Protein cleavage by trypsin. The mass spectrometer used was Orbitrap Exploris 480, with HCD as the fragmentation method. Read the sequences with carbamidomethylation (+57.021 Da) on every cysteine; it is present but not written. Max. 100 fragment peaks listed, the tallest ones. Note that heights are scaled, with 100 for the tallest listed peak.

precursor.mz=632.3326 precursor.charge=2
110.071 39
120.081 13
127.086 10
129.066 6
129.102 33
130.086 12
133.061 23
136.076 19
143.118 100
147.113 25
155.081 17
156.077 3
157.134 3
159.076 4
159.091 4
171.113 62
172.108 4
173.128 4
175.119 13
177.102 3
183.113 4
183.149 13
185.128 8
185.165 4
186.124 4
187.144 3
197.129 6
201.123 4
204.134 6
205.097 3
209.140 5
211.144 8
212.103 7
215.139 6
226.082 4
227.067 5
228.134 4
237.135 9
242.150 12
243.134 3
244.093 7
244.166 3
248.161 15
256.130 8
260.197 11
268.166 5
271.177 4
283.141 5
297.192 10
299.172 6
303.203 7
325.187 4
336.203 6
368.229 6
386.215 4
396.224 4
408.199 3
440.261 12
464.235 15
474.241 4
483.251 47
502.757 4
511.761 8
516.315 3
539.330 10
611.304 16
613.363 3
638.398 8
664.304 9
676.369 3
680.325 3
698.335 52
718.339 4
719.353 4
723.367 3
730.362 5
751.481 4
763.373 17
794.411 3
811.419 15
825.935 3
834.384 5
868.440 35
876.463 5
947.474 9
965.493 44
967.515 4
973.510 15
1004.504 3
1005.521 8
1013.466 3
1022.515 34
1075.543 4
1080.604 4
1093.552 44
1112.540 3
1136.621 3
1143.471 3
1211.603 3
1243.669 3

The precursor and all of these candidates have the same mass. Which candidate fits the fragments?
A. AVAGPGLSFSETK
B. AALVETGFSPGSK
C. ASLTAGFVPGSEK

Choice A (AVAGPGLSFSETK). Matched b and y ions stand at 16 for A, 3 for B and 2 for C.

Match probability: 99%
Assignments: imm F at 120.081, internal GP-28 at 127.086, internal AG at 129.066, y1-18 at 129.102, y1-17 at 130.086, a2 at 143.118, y1 at 147.113, internal GP at 155.081, b2 at 171.113, internal LS-28 at 173.128, internal LS-18 at 183.113, internal LS at 201.123, internal GPG at 212.103, internal VAG at 228.134, b3 at 242.150, y2 at 248.161, internal PGL at 268.166, a4 at 271.177, internal AGPG at 283.141, b4 at 299.172, internal VAGP at 325.187, a5 at 368.229, b5 at 396.224, y4 at 464.235, y9-18^2+ at 474.241, y9^2+ at 483.251, y10-18^2+ at 502.757, y10^2+ at 511.761, y5 at 611.304, y6-18 at 680.325, y6 at 698.335, y7 at 811.419, y8 at 868.440, y9 at 965.493, y10-18 at 1004.504, y10 at 1022.515, y11-18 at 1075.543, y11 at 1093.552